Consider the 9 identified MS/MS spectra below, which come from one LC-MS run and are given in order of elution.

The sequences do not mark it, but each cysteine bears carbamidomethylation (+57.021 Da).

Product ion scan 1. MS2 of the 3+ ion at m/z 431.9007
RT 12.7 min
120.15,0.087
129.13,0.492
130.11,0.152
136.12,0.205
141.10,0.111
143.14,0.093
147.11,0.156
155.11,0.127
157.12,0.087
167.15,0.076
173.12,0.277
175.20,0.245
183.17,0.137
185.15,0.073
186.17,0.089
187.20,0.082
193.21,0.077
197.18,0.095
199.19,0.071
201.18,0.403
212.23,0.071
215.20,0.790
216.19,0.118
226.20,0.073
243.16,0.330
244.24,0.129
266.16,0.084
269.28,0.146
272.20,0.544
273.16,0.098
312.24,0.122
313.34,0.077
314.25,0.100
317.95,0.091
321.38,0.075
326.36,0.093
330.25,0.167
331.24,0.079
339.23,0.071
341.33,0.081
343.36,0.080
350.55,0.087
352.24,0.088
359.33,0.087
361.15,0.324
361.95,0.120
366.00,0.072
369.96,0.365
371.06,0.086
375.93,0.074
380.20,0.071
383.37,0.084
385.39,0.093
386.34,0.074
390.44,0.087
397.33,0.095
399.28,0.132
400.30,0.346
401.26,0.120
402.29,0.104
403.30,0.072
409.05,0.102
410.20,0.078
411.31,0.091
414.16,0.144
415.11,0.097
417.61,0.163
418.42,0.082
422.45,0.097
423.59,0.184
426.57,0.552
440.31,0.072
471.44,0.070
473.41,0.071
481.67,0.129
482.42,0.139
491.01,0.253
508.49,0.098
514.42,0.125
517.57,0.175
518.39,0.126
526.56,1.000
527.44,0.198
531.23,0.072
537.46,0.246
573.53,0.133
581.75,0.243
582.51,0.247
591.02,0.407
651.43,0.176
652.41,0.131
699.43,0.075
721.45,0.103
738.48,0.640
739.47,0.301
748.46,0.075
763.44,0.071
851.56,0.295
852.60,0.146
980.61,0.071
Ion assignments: 175.20 y1, 272.20 y2, 400.30 y3, 537.46 y4, 651.43 y5, 326.36 y5++, 738.48 y6, 369.96 y6++, 851.56 y7, 980.61 y8, 491.01 y8++, 526.56 y9++, 591.02 y10++, 243.16 b2, 314.25 b3, 215.20 a2, 401.26 y3 13C, 739.47 y6 13C, 852.60 y7 13C
Ranking:
#1 LEAEISNHKPR [very high]
PTMs: none; Organism: Exaiptasia diaphana

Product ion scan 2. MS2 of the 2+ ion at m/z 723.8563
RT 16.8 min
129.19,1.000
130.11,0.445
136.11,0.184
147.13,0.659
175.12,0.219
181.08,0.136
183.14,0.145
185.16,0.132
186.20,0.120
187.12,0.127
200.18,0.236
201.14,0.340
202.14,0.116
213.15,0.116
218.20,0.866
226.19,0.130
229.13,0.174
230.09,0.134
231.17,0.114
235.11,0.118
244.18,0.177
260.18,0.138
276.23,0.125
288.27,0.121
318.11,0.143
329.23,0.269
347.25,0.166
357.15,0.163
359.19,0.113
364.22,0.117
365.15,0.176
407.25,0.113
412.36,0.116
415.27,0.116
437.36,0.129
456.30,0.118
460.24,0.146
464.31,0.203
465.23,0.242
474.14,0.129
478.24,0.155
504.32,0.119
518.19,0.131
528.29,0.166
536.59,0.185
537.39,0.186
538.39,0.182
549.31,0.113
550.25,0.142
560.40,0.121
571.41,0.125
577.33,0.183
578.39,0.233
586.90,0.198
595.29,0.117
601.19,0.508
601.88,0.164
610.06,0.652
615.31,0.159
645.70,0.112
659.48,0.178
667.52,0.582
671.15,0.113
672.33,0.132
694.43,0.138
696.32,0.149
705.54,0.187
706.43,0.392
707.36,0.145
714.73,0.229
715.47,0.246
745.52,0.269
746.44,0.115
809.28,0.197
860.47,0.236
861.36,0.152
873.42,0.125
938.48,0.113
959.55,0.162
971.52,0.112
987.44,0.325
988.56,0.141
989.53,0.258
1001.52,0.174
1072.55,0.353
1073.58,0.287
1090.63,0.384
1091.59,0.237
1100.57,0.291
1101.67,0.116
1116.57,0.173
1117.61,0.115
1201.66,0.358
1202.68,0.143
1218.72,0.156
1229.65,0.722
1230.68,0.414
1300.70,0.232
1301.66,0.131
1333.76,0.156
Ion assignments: 147.13 y1, 218.20 y2, 347.25 y3, 460.24 y4, 745.52 y6, 860.47 y7, 989.53 y8, 1090.63 y9, 1218.72 y10, 610.06 y10++, 1333.76 y11, 667.52 y11++, 229.13 b2, 357.15 b3, 987.44 b8, 1100.57 b9, 1229.65 b10, 1300.70 b11, 129.19 y1-H2O, 200.18 y2-H2O, 971.52 y8-H2O, 201.14 a2, 329.23 a3 or y3-H2O, 1201.66 y10-NH3 or a10, 746.44 y6 13C, 861.36 y7 13C, 988.56 b8 13C, 1091.59 y9 13C, 1101.67 b9 13C, 1230.68 b10 13C, 1301.66 b11 13C
Ranking:
#1 IDQTEDRELEAK [very high]
PTMs: none; Organism: Exaiptasia diaphana

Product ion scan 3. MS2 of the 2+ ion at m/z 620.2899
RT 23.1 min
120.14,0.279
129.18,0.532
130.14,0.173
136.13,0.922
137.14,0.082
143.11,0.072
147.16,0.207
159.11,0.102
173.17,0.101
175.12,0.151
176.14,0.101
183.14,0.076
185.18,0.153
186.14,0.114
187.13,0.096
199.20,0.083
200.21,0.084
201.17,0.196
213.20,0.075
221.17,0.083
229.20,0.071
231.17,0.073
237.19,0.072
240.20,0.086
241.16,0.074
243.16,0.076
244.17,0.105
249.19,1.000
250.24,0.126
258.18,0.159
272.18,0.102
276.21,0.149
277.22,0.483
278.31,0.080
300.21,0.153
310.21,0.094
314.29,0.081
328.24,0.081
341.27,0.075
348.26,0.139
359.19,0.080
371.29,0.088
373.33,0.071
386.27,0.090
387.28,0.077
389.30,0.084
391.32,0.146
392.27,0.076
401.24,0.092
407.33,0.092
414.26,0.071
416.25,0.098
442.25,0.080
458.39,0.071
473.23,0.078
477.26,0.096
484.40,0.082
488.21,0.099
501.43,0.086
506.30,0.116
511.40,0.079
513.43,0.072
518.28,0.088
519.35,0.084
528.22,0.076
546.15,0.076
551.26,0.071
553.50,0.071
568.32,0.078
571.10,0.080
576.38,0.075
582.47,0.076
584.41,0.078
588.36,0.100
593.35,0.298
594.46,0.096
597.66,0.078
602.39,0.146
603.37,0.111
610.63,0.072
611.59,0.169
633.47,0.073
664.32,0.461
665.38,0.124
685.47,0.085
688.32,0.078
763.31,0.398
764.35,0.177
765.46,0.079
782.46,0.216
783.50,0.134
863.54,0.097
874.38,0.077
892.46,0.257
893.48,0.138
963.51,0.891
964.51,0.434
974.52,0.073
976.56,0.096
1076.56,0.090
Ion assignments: 147.16 y1, 276.21 y2, 391.32 y3, 506.30 y4, 593.35 y5, 664.32 y6, 763.31 y7, 892.46 y8, 963.51 y9, 1076.56 y10, 277.22 b2, 348.26 b3, 477.26 b4, 576.38 b5, 129.18 y1-H2O, 258.18 y2-H2O, 488.21 y4-H2O, 874.38 y8-H2O, 249.19 a2, 611.59 parent-H2O++, 594.46 y5 13C, 665.38 y6 13C, 764.35 y7 13C, 893.48 y8 13C
Ranking:
#1 YLAEVASDDEK [very high]
PTMs: none; Organism: Exaiptasia diaphana

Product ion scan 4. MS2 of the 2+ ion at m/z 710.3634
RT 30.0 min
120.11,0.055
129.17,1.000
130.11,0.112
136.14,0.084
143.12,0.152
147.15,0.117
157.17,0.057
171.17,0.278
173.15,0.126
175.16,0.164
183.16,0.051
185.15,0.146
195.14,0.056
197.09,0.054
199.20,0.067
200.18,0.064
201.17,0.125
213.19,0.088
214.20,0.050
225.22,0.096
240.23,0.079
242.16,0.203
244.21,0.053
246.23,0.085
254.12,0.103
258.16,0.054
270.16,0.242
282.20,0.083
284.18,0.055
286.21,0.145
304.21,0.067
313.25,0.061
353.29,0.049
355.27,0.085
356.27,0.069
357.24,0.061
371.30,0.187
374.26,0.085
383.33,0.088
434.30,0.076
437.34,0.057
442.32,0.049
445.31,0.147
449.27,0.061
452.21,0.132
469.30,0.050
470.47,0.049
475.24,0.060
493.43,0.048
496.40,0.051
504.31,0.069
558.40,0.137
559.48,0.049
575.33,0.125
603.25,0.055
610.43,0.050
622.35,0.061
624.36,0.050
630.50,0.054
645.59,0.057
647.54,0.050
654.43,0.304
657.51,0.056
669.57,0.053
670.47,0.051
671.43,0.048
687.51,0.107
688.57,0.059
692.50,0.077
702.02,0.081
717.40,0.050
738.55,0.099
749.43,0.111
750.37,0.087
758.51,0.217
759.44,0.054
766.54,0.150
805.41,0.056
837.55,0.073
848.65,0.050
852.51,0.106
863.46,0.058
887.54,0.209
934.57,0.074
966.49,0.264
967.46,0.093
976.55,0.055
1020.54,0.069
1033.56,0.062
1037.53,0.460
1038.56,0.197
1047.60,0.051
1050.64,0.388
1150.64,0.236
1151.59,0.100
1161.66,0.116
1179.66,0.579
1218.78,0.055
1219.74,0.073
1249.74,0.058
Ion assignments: 175.16 y1, 304.21 y2, 504.31 y4, 575.33 y5, 852.51 y7, 966.49 y8, 1037.53 y9, 1150.64 y10, 1249.74 y11, 171.17 b2, 270.16 b3, 383.33 b4, 157.17 y1-H2O, 286.21 y2-H2O, 558.40 y5-NH3, 1020.54 y9-NH3, 143.12 a2, 242.16 a3, 355.27 a4, 654.43 a7, 136.14 immonium Y, 559.48 y5-NH3 13C, 967.46 y8 13C, 1038.56 y9 13C, 1151.59 y10 13C
Ranking:
#1 AVVIANNYAAEER [very high]
PTMs: none; Organism: Exaiptasia diaphana

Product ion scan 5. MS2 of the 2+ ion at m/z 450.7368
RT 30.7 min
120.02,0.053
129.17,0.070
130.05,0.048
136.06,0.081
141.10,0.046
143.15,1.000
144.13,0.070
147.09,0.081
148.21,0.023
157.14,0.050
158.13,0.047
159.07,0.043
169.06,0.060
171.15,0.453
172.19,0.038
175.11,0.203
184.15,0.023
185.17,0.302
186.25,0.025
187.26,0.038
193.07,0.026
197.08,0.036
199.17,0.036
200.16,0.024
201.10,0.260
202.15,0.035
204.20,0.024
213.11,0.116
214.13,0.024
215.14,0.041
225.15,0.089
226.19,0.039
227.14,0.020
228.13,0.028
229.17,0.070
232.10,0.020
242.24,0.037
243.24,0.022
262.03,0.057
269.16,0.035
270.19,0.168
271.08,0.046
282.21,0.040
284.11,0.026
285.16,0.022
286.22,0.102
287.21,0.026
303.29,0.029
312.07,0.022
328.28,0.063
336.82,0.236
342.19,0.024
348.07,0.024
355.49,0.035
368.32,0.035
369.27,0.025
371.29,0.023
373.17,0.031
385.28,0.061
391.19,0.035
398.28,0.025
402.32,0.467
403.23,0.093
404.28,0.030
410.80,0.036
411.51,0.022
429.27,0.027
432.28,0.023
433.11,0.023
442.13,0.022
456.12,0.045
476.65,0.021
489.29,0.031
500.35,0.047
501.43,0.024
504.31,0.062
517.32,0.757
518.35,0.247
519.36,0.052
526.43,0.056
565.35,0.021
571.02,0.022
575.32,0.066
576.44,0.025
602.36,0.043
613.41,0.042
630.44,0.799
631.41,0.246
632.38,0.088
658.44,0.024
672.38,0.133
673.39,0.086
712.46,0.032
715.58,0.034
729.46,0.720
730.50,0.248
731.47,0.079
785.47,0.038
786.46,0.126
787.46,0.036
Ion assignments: 147.09 y1, 391.19 y3, 504.31 y4, 575.32 y5, 672.38 y6, 336.82 y6++, 785.47 y7, 229.17 b2, 201.10 a2, 576.44 y5 13C
Ranking:
#1 DLPALEDK [high]
PTMs: none

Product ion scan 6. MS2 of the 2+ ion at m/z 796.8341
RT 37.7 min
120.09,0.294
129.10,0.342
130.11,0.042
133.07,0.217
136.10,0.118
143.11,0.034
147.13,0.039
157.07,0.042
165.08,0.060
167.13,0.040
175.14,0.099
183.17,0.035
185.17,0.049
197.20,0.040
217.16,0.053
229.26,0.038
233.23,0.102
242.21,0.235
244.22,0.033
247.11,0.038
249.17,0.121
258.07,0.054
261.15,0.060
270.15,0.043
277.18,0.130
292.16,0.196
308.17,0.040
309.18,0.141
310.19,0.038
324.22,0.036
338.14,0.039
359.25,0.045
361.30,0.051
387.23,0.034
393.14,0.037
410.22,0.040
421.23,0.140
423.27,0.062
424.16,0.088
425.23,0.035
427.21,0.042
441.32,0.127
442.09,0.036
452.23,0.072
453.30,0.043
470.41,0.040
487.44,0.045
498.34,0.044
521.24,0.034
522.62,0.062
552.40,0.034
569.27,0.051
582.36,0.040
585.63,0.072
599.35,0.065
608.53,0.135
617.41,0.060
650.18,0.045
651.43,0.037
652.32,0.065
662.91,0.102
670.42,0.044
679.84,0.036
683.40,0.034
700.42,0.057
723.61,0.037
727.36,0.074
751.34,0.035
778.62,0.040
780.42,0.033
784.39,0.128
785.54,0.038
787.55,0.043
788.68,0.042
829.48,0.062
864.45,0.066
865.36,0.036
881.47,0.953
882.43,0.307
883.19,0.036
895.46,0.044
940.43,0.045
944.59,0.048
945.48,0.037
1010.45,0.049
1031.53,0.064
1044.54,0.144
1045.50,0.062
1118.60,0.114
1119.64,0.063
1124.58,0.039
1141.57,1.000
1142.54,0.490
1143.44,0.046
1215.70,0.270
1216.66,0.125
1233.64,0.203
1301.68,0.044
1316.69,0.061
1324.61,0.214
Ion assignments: 175.14 y1, 338.14 y2, 498.34 y3, 599.35 y4, 670.42 y5, 727.36 y6, 784.39 y7, 881.47 y8, 441.32 y8++, 1044.54 y9, 1141.57 y10, 1301.68 y11, 292.16 b3, 452.23 b4, 582.36 y4-NH3, 652.32 y5-H2O, 864.45 y8-NH3, 1124.58 y10-NH3, 424.16 a4, 521.24 a5, 895.46 a9, 120.09 immonium F, 136.10 immonium Y, 785.54 y7 13C, 865.36 y8-NH3 13C, 882.43 y8 13C, 1045.50 y9 13C, 1142.54 y10 13C
Ranking:
#1 SGFCPYPGGATCYR [very high]
PTMs: only the fixed ones; Organism: Exaiptasia diaphana

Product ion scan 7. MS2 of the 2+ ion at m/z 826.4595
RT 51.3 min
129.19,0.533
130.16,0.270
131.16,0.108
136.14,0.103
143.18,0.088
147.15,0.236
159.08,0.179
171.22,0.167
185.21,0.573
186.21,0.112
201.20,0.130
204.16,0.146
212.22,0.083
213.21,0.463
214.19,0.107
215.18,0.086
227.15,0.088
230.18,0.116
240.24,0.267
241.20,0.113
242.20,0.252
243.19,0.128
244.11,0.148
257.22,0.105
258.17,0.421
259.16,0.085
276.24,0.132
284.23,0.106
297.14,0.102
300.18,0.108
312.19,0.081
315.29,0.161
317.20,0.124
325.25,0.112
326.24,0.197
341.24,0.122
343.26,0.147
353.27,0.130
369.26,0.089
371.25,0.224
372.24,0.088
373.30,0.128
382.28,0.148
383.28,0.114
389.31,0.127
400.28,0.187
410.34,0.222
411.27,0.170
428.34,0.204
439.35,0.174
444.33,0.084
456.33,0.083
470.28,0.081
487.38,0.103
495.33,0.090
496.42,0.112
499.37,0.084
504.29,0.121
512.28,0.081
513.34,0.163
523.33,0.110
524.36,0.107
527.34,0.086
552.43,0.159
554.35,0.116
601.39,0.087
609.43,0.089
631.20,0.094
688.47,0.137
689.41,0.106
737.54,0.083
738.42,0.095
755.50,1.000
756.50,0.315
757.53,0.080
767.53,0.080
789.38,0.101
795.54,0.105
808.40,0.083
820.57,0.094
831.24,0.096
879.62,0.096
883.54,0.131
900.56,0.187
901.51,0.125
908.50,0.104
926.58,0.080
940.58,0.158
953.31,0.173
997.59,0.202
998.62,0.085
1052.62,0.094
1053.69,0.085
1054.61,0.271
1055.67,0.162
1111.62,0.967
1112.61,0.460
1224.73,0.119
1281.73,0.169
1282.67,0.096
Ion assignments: 147.15 y1, 204.16 y2, 317.20 y3, 487.38 y5, 601.39 y7, 755.50 y9, 883.54 y11, 940.58 y12, 997.59 y13, 499.37 y13++, 1054.61 y14, 1111.62 y15, 1224.73 y16, 1281.73 y17, 171.22 b2, 258.17 b3, 371.25 b4, 428.34 b5, 129.19 y1-H2O, 300.18 y3-NH3, 527.34 y6-NH3, 738.42 y9-NH3, 240.24 b3-H2O, 353.27 b4-H2O, 410.34 b5-H2O, 523.33 b6-H2O, 143.18 a2, 230.18 a3, 343.26 a4, 400.28 a5, 513.34 a6, 756.50 y9 13C, 998.62 y13 13C, 1055.67 y14 13C, 1112.61 y15 13C, 1282.67 y17 13C
Ranking:
#1 LGSLGIGGGGGAPGGGGLLGK [very high]
PTMs: none; Organism: Exaiptasia diaphana

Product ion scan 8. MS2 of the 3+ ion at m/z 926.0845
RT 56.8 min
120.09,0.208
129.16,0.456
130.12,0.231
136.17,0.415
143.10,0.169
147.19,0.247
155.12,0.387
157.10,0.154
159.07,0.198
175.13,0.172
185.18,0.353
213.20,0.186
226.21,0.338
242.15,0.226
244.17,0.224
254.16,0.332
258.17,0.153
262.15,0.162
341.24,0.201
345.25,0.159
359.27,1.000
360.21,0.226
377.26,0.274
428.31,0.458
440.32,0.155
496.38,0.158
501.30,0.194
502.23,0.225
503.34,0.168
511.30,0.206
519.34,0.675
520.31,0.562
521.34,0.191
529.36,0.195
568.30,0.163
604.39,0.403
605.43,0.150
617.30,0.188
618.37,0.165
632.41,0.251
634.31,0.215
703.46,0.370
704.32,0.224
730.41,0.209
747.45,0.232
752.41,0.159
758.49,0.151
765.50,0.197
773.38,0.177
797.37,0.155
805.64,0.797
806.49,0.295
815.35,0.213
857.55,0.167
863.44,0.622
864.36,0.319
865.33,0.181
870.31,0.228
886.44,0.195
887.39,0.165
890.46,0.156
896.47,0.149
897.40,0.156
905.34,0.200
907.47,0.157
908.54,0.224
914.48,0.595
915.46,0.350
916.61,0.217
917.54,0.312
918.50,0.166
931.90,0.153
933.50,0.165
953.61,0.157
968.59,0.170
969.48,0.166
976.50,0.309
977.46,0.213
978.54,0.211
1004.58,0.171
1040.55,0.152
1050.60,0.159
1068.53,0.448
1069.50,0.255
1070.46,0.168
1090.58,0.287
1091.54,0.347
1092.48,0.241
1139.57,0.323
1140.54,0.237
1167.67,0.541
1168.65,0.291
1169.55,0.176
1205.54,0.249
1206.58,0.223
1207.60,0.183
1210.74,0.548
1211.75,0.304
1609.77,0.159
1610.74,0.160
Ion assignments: 147.19 y1, 262.15 y2, 359.27 y3, 519.34 y4, 632.41 y5, 703.46 y6, 863.44 y7, 976.50 y8, 1090.58 y9, 1205.54 y10, 1609.77 y14, 805.64 y14++, 931.90 y17++, 568.30 b4, 815.35 b6, 914.48 b7, 1068.53 b9, 1167.67 b10, 129.16 y1-H2O, 244.17 y2-H2O, 341.24 y3-H2O, 501.30 y4-H2O, 502.23 y4-NH3, 797.37 b6-H2O, 896.47 b7-H2O, 897.40 b7-NH3, 1050.60 b9-H2O, 886.44 a7, 1040.55 a9, 1139.57 a10, 120.09 immonium F, 136.17 immonium Y, 360.21 y3 13C, 864.36 y7 13C, 915.46 b7 13C, 977.46 y8 13C, 1069.50 b9 13C, 1168.65 b10 13C, 1206.58 y10 13C, 1610.74 y14 13C
Ranking:
#1 YFKESCVPGVPSGYDNLCALCPDK [very high]
PTMs: only the fixed ones

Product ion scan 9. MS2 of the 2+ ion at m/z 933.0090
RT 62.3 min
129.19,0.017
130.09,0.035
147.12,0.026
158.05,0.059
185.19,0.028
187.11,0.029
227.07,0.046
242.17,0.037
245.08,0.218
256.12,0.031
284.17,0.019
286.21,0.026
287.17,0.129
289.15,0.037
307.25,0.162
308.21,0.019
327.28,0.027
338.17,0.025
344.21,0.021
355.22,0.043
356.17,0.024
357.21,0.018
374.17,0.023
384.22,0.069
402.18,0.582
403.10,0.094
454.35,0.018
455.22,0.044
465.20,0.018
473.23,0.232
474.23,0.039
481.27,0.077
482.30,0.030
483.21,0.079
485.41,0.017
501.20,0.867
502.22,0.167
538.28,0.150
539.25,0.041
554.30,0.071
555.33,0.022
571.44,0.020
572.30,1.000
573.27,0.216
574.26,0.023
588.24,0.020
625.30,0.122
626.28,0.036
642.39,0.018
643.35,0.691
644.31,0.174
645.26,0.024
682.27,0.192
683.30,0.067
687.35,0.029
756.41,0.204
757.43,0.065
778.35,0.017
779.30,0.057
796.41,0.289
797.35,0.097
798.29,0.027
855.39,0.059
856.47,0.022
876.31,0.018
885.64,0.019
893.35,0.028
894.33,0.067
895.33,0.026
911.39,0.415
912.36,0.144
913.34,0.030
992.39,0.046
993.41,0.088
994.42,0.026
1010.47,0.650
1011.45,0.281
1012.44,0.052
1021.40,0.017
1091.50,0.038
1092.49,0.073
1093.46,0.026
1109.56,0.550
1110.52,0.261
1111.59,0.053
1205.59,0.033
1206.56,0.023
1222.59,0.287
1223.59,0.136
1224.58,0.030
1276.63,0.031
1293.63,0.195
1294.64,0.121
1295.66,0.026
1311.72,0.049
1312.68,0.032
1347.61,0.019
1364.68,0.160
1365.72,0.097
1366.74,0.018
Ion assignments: 402.18 y3, 501.20 y9++, 1311.72 y12, 242.17 b2, 355.22 b3, 483.21 b4, 554.30 b5, 158.05 y1-NH3, 256.12 y2-H2O, 384.22 y3-H2O, 796.41 y7-H2O, 1293.63 y12-H2O, 1364.68 y13-H2O, 338.17 b3-NH3, 1091.50 b11-NH3, 327.28 a3, 455.22 a4, 403.10 y3 13C, 555.33 b5 13C, 797.35 y7-H2O 13C, 1294.64 y12-H2O 13C, 1312.68 y12 13C, 1365.72 y13-H2O 13C
Ranking:
#1 QLIQAPVDDAGEILQVR [high]
PTMs: none; Organism: Exaiptasia diaphana

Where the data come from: Species sampled: Exaiptasia diaphana. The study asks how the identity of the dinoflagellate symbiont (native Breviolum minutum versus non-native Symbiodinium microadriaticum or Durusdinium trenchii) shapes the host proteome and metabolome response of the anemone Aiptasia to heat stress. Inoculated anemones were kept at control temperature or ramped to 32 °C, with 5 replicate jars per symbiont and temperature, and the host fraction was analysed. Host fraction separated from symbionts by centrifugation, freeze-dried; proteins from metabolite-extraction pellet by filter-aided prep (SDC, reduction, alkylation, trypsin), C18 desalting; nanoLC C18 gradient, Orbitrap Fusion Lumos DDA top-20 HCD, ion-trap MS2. Sample details: material: host tissue fraction (symbionts removed). The peptides result from digestion with trypsin. Measured on Orbitrap Fusion Lumos (HCD). The fragment scans are low resolution (about ±0.5 m/z).